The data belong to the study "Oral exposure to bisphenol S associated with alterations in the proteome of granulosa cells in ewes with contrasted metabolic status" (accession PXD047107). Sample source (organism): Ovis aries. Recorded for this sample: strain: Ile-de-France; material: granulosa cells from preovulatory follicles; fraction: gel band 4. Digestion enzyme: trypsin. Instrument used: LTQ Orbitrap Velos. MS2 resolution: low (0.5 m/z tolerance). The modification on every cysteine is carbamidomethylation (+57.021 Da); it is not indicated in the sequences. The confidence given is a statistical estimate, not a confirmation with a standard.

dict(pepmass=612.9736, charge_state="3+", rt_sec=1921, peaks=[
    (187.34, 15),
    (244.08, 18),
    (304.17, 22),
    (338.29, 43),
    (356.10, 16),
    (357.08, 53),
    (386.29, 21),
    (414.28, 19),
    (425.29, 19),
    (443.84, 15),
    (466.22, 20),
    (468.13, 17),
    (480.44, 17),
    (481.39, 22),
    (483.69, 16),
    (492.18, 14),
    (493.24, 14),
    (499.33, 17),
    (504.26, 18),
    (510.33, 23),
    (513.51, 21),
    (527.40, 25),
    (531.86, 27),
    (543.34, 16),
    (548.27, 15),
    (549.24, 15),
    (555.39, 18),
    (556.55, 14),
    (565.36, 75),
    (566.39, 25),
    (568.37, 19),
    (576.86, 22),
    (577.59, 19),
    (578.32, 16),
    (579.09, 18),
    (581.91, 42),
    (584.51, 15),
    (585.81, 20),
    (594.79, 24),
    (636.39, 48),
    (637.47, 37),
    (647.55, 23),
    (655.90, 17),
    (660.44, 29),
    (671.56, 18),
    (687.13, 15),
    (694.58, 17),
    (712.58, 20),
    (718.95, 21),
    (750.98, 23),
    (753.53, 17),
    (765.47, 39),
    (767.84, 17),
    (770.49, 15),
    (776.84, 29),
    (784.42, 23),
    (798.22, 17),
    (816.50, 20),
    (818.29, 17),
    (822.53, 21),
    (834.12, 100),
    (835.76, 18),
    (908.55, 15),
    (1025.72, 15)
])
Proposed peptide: AVDQLNEKSSEANLYR, probability 99%
Mods: none; Formula: C77H125N23O29; Calculated monoisotopic mass: 1835.9014 Da; Mass error: -1.3 ppm; Explained intensity: 32%; Cleavages seen: 9 of 15; Neutral mass: 1835.899 Da; Stretches of unproven order: A1-V2, D3-Q4, N6-E7, K8-S9, N13-L14, Y15-R16
Peak assignments:
- 338.29: y2
- 565.36: y4
- 636.39: y5
- 765.47: y6
- 655.90: y11++
- 712.58: y12++
- 834.12: y14++
- 414.28: b4
- 527.40: b5
- 770.49: b7
- 493.24: b9++
- 510.33: b5-NH3
- 499.33: a5
- 566.39: y4 isotope